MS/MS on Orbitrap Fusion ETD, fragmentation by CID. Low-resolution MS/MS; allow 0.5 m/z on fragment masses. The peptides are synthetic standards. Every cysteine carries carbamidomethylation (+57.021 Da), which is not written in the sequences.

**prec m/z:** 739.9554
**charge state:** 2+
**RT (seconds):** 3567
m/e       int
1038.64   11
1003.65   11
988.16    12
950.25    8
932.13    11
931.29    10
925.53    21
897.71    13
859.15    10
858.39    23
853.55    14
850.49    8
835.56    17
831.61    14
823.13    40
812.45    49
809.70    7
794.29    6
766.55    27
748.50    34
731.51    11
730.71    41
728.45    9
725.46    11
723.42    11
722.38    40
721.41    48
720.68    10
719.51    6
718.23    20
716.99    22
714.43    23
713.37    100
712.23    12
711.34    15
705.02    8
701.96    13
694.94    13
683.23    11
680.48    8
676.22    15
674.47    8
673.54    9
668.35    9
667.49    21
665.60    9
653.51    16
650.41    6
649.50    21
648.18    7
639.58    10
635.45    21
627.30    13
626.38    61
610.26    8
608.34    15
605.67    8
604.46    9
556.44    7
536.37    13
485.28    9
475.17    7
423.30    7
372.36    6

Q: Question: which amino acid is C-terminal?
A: Histidine, i.e. H.

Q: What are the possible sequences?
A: LLTILLVSPILM[+15.9949]H (confident)

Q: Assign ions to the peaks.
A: y5 at 626.38, y6 at 713.37, y7 at 812.45, y8 at 925.53, y9 at 1038.64, b6 at 667.49, b7 at 766.55, b8 at 853.55, y5-18 at 608.34, b4-18 at 423.30, b5-18 at 536.37, b6-18 at 649.50, b7-18 at 748.50, b8-18 at 835.56, precursor-18^2 at 730.71, y5 13C at 627.30, b6-18 13C at 650.41, b6 13C at 668.35, y6 13C at 714.43